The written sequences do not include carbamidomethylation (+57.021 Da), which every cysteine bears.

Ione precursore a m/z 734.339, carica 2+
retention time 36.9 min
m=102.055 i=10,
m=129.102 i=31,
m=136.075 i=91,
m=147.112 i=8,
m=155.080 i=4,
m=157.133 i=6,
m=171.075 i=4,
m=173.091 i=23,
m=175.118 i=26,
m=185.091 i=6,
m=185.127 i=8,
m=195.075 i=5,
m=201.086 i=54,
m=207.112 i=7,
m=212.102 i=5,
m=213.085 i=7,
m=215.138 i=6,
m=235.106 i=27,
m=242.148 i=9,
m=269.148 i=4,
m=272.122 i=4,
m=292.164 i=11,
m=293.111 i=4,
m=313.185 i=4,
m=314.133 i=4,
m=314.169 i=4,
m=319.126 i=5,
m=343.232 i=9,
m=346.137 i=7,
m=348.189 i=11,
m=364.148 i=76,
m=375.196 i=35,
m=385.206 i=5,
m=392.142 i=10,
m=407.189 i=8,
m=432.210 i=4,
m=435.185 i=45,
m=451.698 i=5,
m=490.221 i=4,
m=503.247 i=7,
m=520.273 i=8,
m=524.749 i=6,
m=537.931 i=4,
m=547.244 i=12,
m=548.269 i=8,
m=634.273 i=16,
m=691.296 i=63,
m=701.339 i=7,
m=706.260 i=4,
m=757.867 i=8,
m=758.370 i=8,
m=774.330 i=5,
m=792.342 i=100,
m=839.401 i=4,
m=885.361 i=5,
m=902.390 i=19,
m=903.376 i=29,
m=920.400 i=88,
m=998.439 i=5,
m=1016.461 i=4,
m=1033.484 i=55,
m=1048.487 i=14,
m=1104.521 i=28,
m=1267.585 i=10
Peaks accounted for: 102.06 (Imm-E); 136.08 (Imm-Y); 157.13 (int AL-CO); 173.09 (a2); 175.12 (y1); 185.13 (int AL); 201.09 (b2); 207.11 (int YA-CO); 235.11 (int YA); 242.15 (int LQ); 293.11 (int EY); 313.19 (int ALQ); 346.14 (b3-H2O); 348.19 (int YAL); 364.15 (b3); 375.20 (y3); 407.19 (a4); 435.19 (b4); 451.70 (y9-H2O++); 490.22 (y4); 520.27 (a5); 547.24 (y5); 548.27 (b5); 634.27 (y6); 691.30 (y7); 774.33 (y8-H2O); 792.34 (y8); 902.39 (y9-H2O); 903.38 (y9-NH3); 920.40 (y9); 1016.46 (y10-NH3); 1033.48 (y10); 1104.52 (y11); 1267.59 (y12)
Best hit: AEYALQTGSGDAER (firm, 99%)
Formula: C60H94N18O25
Calculated monoisotopic mass: 1466.6638 Da
Intensity explained: 81%
Protein match: Desmoplakin b (LOC115591463, A0A671W225)
Measured neutral mass: 1466.663 Da

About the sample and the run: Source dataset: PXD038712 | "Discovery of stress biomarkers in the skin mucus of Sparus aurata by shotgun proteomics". Sample species: Sparus aurata. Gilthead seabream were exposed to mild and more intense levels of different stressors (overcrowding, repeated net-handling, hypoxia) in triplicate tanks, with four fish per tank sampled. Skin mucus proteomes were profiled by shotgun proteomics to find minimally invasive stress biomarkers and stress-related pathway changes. Conditions of this sample: material: skin mucus; treatment: repeated net-handling. The digestion used trypsin. Mass spectrometer used: Q Exactive.